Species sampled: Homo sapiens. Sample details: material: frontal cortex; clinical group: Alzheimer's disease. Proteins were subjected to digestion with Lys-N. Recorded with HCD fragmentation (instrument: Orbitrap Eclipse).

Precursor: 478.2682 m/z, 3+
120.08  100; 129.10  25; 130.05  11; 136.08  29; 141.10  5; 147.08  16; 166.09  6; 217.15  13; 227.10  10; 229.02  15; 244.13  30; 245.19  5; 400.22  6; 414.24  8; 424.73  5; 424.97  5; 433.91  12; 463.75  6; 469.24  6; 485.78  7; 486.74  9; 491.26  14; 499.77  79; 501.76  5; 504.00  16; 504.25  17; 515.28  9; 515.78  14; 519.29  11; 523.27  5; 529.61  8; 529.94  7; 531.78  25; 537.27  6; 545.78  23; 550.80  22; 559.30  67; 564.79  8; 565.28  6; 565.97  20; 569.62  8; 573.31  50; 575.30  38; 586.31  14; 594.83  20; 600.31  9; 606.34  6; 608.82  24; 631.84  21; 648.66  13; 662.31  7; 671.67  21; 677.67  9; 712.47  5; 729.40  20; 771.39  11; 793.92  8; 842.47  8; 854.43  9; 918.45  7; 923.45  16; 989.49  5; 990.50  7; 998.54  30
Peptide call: KVGRTIGDGNFAVV
Est. probability: 0.90
Chemical formula: C63H105N19O19; Matched intensity: 32%; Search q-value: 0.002; From protein: Serine/threonine-protein kinase DCLK1 (DCLK1, O15075); Protein positions: 391-404; Observed mass: 1431.783 Da; Residues whose order the peaks leave open: K1-D8, G9-N10
Identified fragments:
F immonium 120.08
y2 217.15
b8^2+ 414.24
b10-NH3^2+ 491.26
b10^2+ 499.77
b11-NH3^2+ 564.79
b11^2+ 573.31
b12-NH3^2+ 600.31
b12^2+ 608.82
b10 998.54